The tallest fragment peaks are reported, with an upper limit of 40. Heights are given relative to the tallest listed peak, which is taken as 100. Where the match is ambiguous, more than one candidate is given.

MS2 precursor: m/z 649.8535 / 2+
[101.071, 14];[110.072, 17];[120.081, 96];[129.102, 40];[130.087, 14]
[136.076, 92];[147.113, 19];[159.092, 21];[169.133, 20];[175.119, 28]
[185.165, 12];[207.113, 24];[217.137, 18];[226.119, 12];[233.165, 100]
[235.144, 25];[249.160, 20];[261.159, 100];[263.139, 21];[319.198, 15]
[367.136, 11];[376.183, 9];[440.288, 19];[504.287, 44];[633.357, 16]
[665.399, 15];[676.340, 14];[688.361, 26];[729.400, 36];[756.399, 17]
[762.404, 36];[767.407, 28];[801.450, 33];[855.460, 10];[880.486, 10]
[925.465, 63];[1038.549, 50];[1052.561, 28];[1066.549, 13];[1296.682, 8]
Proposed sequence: LFLYETNVATK - firm, 99%
Modifications: none; Monoisotopic mass: 1297.6918 Da; Mass error: +0.5 ppm; From protein: Transmembrane protein (Tb04.5E12.720, Q580B4); Location: 173-183; Organism: Trypanosoma brucei
Ions assigned:
ion	m/z
b2	261.159
a2	233.165
immonium F	120.081
immonium Y	136.076
y8	925.465
y9	1038.549
y1-H2O	129.102
y7	762.404
b6	767.407
y1	147.113
y6	633.357
y3	319.198
y1-NH3	130.087

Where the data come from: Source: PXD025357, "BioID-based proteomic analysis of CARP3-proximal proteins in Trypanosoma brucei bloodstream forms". Sample organism: Trypanosoma brucei. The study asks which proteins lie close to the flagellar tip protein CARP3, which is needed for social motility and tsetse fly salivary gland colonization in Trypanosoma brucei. The sample: material: cells; time: bloodstream form. The protein sample was treated with trypsin for digestion. Mass spectrometer: Q Exactive. The software merged each recognised isotope cluster into one peak at charge 1.